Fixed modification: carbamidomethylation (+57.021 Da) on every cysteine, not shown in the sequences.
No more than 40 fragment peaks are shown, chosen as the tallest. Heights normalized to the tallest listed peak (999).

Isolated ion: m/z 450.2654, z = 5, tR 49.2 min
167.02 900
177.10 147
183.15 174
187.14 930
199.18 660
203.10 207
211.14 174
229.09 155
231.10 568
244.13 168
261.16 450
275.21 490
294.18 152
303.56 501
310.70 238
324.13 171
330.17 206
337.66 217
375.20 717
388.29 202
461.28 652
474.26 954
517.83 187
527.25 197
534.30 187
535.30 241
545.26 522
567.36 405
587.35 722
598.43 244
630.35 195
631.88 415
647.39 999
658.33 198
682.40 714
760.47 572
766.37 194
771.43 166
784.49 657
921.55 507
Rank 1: LIKEGETITEVIHGEPIIKK
Confidence: 99%
Other candidates: none in contention
Theoretical neutral mass: 2246.2886 Da
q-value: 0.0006
Protein: Periostin (POSTN, Q15063)
Position in protein: 713-732
Organism: Homo sapiens
Measured neutral mass: 2246.291 Da
Residues whose order the peaks leave open: L1-T7, G14-E15, P16-I17
Peaks accounted for: a2 at 199.18; y2 at 275.21; int. HGE at 324.13; int. TEV at 330.17; y3 at 388.29; y8++ at 461.28; y9++ at 517.83; y10++ at 567.36; y5 at 598.43; y11++ at 631.88; y12++ at 682.40; b7 at 771.43; y7 at 784.49; y8 at 921.55

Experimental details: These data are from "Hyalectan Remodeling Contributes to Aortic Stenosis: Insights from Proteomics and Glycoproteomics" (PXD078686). Organism of origin: Homo sapiens. Recorded for this sample: material: aortic valve leaflet; extract: 4 M guanidine hydrochloride extract (core matrisome), deglycosylated. Proteins were subjected to digestion with trypsin. Instrument: Q Exactive HF (fragmentation by HCD).